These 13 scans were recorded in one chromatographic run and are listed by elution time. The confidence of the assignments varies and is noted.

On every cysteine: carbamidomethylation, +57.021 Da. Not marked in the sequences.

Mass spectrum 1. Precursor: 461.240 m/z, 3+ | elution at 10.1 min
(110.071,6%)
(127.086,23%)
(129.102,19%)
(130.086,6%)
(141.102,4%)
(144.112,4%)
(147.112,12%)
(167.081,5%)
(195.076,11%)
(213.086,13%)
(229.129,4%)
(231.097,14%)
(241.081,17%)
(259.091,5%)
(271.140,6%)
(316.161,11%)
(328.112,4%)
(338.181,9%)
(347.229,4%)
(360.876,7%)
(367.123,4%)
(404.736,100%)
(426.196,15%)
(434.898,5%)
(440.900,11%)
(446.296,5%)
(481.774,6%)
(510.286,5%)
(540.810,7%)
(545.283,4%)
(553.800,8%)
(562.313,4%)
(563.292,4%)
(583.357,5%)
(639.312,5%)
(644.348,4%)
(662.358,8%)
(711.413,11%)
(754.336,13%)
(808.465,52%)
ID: EESGK[Carbamyl]PGAHVTVK [very likely]
Formula: C58H96N18O21
Monoisotopic mass: 1380.6997 Da
Bond coverage: 7 of 12
Protein's organism: Homo sapiens
Assignments: {"110.07": "imm. H", "129.10": "y1-H2O+", "130.09": "y1-NH3+", "147.11": "y1+", "229.13": "int GK[Carbamyl]", "231.10": "a2+", "241.08": "b2-H2O+", "259.09": "b2+", "316.16": "int SGK[Carbamyl]", "328.11": "b3-H2O+", "338.18": "int HVT", "347.23": "y3+", "404.74": "y8++", "446.30": "y4+", "481.77": "y9-NH3++", "510.29": "y10-NH3++", "553.80": "y11-NH3++", "562.31": "y11++", "563.29": "int PGAHVT", "583.36": "y5+", "711.41": "y7+", "808.47": "y8+"}

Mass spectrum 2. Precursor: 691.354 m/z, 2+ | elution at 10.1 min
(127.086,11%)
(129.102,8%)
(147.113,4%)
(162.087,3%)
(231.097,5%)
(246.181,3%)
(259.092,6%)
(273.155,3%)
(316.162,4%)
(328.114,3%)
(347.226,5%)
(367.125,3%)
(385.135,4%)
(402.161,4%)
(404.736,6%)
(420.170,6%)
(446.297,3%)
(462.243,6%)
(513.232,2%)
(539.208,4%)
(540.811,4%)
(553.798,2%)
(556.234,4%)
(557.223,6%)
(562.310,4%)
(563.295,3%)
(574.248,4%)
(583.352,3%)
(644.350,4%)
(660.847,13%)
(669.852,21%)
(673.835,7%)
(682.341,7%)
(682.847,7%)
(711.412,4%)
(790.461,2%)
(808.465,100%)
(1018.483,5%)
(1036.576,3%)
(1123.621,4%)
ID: EESGK[Carbamyl]PGAHVTVK [very likely]
Formula: C58H96N18O21
Monoisotopic mass: 1380.6997 Da
Bond coverage: 9 of 12
Protein's organism: Homo sapiens
Assignments: {"129.10": "y1-H2O+", "147.11": "y1+", "231.10": "a2+", "246.18": "y2+", "259.09": "b2+", "316.16": "int SGK[Carbamyl]", "328.11": "b3-H2O+", "347.23": "y3+", "385.14": "b4-H2O+", "404.74": "y8++", "446.30": "y4+", "462.24": "int PGAHV", "553.80": "y11-NH3++", "556.23": "b5-H2O+", "557.22": "b5-NH3+", "562.31": "y11++", "563.30": "int PGAHVT", "574.25": "b5+", "583.35": "y5+", "682.34": "prec-H2O++", "682.85": "prec-NH3++", "711.41": "y7+", "790.46": "y8-H2O+", "808.47": "y8+", "1036.58": "y10+", "1123.62": "y11+"}

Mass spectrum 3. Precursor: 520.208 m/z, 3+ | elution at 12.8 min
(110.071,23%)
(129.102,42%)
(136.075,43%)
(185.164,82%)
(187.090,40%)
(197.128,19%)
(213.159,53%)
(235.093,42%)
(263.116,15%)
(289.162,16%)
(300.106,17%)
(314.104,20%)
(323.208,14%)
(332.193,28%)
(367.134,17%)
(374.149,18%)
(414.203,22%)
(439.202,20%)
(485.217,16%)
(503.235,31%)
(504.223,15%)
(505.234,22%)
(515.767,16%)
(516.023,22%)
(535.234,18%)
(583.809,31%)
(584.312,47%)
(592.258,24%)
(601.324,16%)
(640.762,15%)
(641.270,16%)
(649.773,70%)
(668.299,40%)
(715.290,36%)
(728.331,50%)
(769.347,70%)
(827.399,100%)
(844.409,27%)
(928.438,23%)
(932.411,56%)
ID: M[Oxidation]MN[Ammonia-loss]GGHYTYSENR [toss-up]; MM[Oxidation]N[Ammonia-loss]GGHYTYSENR [long shot]
Assignments (first sequence): {"110.07": "imm. H", "136.08": "imm. Y", "289.16": "y2+", "314.10": "b6++", "505.23": "y4+", "535.23": "y8++", "592.26": "y10++", "640.76": "y11++", "641.27": "y11++ iso1", "668.30": "y5+", "769.35": "y6+", "932.41": "y7+"}

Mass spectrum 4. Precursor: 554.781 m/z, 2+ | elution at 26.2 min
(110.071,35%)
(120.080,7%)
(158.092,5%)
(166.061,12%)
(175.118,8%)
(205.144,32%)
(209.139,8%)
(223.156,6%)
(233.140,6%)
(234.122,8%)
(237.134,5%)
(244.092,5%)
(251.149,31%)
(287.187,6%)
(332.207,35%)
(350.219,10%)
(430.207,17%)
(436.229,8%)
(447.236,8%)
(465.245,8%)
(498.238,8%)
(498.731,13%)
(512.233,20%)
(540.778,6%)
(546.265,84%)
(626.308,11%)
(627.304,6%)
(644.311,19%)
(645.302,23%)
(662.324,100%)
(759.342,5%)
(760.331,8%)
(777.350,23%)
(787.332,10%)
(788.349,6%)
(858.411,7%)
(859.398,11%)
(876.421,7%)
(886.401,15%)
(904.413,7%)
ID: LHVD[Dehydrated]PENFR [likely]
Assignments: {"110.07": "imm. H", "120.08": "imm. F", "158.09": "y1-NH3+", "175.12": "y1+", "209.14": "int HV-CO", "223.16": "a2+", "233.14": "b2-H2O+", "237.13": "int HV", "244.09": "int EN", "251.15": "b2+", "332.21": "b3-H2O+", "350.22": "b3+", "436.23": "y3+", "447.24": "b4+", "498.24": "y8++", "546.27": "prec-NH3++", "644.31": "y5-H2O+", "645.30": "y5-NH3+", "662.32": "y5+", "759.34": "y6+", "858.41": "y7+"}

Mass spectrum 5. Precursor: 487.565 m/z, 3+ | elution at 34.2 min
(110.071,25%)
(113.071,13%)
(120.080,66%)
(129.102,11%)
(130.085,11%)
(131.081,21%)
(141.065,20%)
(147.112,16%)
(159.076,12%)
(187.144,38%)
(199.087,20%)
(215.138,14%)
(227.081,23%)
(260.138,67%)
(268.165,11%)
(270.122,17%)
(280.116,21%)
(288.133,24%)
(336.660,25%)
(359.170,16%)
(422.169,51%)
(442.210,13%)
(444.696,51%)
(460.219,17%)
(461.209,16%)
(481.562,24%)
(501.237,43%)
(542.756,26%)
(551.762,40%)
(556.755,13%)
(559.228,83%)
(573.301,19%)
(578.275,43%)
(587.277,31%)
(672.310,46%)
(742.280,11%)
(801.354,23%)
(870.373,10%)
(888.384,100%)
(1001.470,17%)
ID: not identified

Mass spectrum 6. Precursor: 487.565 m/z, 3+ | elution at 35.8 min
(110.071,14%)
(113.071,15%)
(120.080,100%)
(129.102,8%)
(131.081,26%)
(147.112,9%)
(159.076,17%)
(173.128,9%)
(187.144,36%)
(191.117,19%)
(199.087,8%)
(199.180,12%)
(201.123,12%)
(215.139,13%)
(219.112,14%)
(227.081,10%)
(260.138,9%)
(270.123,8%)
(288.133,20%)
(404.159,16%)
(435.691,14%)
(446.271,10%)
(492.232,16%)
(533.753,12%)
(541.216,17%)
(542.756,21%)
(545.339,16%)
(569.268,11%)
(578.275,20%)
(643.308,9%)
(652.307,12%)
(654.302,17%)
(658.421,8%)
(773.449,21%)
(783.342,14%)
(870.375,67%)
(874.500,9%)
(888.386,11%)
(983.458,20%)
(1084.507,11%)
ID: GTFATLSELHCD[Dehydrated]K [very likely]
Formula: C63H97N17O21S
Monoisotopic mass: 1459.6766 Da
Bond coverage: 10 of 12
Protein's organism: Homo sapiens
Assignments: {"110.07": "imm. H", "120.08": "imm. F", "129.10": "y1-H2O+", "131.08": "a2+", "147.11": "y1+", "159.08": "b2+", "173.13": "int LS-CO", "187.14": "int TL-CO", "191.12": "int FA-CO", "201.12": "int LS", "215.14": "int TL", "219.11": "int FA", "288.13": "b3-H2O+", "404.16": "y3+", "435.69": "y7++", "492.23": "y8++", "533.75": "y9-H2O++", "541.22": "y4+", "542.76": "y9++", "569.27": "y10-H2O++", "578.28": "y10++", "654.30": "y5+", "783.34": "y6+", "870.38": "y7+", "983.46": "y8+", "1084.51": "y9+"}

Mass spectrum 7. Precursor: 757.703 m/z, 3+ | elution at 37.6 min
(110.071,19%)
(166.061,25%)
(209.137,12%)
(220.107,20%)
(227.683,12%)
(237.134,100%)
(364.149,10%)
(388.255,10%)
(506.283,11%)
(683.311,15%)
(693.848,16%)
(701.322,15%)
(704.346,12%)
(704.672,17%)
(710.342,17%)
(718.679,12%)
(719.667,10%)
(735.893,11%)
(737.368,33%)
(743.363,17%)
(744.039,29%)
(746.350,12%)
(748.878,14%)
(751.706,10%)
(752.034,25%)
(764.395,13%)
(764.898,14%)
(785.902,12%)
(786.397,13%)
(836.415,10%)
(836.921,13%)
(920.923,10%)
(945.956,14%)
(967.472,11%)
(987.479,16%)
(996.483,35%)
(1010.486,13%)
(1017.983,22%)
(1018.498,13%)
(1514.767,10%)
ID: VHTDFTPSPYDHDSLKLQK[Carbamyl] [long shot]; VHTDFTPSPYDHDSLK[Carbamyl]LQK [long shot]
Assignments (first sequence): {"110.07": "imm. H", "209.14": "a2+", "237.13": "b2+", "364.15": "int TDF", "506.28": "y8++", "683.31": "b6-H2O+", "693.85": "y11++", "701.32": "b6+", "737.37": "y12++", "751.71": "prec-H2O+++", "752.03": "prec-NH3+++", "785.90": "y13++", "786.40": "y13++ iso1", "836.42": "y14++", "836.92": "y14++ iso1", "920.92": "b16++", "967.47": "y16++", "1017.98": "y17++"}

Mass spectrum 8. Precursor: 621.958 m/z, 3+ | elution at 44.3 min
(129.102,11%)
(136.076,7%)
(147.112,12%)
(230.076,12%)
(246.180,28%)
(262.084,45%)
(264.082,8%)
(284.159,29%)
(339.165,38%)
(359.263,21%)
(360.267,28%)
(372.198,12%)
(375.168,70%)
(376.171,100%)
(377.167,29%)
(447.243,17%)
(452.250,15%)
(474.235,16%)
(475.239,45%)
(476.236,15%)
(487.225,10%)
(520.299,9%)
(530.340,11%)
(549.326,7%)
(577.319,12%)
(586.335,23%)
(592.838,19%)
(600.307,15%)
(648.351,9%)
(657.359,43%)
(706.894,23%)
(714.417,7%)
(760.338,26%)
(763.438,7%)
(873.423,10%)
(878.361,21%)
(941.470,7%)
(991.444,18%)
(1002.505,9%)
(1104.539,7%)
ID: ADRDQYELLCLDNT[Dehydrated]R [very likely]
Formula: C77H122N24O28S
Monoisotopic mass: 1862.8581 Da
Bond coverage: 6 of 14
Protein's organism: Homo sapiens
Assignments: {"136.08": "imm. Y", "372.20": "y3+", "487.23": "y4+", "600.31": "y5+", "760.34": "y6+", "873.42": "y7+", "878.36": "b7+", "991.44": "b8+"}

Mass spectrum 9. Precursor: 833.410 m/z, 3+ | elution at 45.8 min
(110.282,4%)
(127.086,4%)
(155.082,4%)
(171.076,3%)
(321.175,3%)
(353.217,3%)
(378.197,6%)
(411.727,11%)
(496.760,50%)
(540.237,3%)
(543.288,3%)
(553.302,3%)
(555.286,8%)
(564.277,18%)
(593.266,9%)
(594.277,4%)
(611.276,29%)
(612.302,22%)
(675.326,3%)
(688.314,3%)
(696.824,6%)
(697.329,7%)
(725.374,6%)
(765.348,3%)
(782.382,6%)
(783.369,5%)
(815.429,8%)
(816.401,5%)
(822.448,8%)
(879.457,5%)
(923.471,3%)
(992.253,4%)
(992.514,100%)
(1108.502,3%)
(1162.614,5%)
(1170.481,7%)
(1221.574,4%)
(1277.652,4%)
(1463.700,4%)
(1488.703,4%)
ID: GP[Oxidation]P[Oxidation]GPVGP[Oxidation]SGKDGANGIP[Oxidation]GPIGP[Oxidation]P[Oxidation]GPR [long shot]; GP[Oxidation]P[Oxidation]GPVGP[Oxidation]SGKDGANGIP[Oxidation]GPIGPP[Oxidation]GP[Oxidation]R [long shot]; GPP[Oxidation]GP[Oxidation]VGP[Oxidation]SGKDGANGIP[Oxidation]GPIGP[Oxidation]P[Oxidation]GPR [long shot]; GPP[Oxidation]GP[Oxidation]VGP[Oxidation]SGKDGANGIP[Oxidation]GPIGPP[Oxidation]GP[Oxidation]R [long shot]
Assignments (first sequence): {"127.09": "int GP-CO", "155.08": "int GP", "171.08": "b2+", "411.73": "y8++", "496.76": "y10++", "553.30": "y11++", "555.29": "y5+", "594.28": "b7+", "612.30": "y6+", "688.31": "b16-H2O++", "697.33": "b16++", "815.43": "y17-H2O++", "822.45": "y8+", "879.46": "y9+", "992.51": "y10+", "1162.61": "y12+", "1488.70": "b17-H2O+"}

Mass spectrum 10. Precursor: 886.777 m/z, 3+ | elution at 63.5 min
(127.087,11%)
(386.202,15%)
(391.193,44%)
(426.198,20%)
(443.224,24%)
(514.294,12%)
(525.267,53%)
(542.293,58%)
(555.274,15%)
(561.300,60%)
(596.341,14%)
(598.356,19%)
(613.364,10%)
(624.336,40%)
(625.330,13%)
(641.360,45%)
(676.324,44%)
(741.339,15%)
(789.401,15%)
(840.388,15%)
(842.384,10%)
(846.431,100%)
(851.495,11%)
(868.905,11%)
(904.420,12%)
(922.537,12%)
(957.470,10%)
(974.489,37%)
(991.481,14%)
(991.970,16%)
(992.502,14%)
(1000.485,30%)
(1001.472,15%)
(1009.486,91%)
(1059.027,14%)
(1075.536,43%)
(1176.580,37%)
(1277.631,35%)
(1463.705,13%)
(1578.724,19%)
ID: VDK[Carbamyl]GVVPLAGTDGETTTQGLDGLSER [very likely]
Formula: C110H184N32O44
Monoisotopic mass: 2657.3144 Da
Bond coverage: 18 of 25
Protein's organism: Homo sapiens
Assignments: {"386.20": "b3+", "391.19": "y3+", "426.20": "b4-NH3+", "443.22": "b4+", "514.29": "a5+", "525.27": "b5-NH3+", "542.29": "b5+", "555.27": "int PLAGTD", "561.30": "y5+", "613.36": "a6+", "624.34": "b6-NH3+", "641.36": "b6+", "676.32": "y6+", "789.40": "y7+", "840.39": "y16++", "846.43": "y8+", "851.50": "b8+", "868.91": "y17++", "904.42": "y18++", "922.54": "b9+", "957.47": "y9-NH3+", "974.49": "y9+", "1000.49": "y20-H2O++", "1009.49": "y20++", "1059.03": "y21++", "1075.54": "y10+", "1176.58": "y11+", "1277.63": "y12+", "1463.71": "y14+", "1578.72": "y15+"}

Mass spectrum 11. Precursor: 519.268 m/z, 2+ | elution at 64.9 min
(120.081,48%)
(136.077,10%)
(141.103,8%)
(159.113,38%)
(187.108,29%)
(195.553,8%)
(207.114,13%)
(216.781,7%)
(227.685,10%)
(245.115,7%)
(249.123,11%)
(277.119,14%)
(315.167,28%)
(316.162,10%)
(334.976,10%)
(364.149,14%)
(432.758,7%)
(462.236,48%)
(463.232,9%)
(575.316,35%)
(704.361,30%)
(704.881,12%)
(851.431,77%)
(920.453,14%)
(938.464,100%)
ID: VSFELFAD[Dehydrated]K [very likely]
Formula: C50H72N10O14
Monoisotopic mass: 1036.5229 Da
Bond coverage: 6 of 8
Protein's organism: Homo sapiens
Assignments: {"120.08": "imm. F", "159.11": "a2+", "187.11": "b2+", "249.12": "int FE-CO", "277.12": "int FE", "315.17": "y3+", "364.15": "int SFE", "462.24": "y4+", "575.32": "y5+", "704.36": "y6+", "851.43": "y7+", "920.45": "y8-H2O+", "938.46": "y8+"}

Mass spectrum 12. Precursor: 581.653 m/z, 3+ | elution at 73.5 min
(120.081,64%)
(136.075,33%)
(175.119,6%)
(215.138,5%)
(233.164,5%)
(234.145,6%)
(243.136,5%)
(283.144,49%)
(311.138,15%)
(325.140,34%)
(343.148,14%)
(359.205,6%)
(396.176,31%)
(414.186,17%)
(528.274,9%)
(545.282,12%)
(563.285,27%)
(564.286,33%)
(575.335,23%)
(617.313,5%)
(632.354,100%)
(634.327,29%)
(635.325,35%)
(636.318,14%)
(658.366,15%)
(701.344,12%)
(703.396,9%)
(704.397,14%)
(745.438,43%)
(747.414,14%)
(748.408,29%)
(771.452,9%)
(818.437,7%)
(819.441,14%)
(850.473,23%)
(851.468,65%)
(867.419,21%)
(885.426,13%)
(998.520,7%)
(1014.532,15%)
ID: LEAK[Carbamyl]TDPSILGGMIVR [long shot]
Assignments: {"175.12": "y1+", "215.14": "a2+", "243.14": "b2+", "575.34": "y5+", "632.35": "y6+", "701.34": "b6+", "745.44": "y7+", "867.42": "b8-H2O+", "885.43": "b8+", "998.52": "b9+"}

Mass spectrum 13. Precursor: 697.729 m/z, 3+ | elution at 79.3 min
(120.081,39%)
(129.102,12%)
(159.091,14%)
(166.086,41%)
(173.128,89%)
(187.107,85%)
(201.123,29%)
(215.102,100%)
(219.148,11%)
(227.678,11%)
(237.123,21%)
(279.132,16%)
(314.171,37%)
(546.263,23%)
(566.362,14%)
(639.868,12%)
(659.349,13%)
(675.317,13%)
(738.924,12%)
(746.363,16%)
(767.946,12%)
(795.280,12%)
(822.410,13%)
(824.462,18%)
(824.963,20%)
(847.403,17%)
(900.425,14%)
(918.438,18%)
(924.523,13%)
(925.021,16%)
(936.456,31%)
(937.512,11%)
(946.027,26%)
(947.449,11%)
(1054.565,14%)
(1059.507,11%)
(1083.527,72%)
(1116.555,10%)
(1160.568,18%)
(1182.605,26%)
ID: unidentified

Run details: Sampled organism(s): Homo sapiens. Sample details: material: colon biopsy tissue; clinical group: severe ulcerative colitis; treatment: none (no infliximab history). Proteins were cut into peptides with trypsin. Fragmentation by HCD; spectra measured on Orbitrap Exploris 480.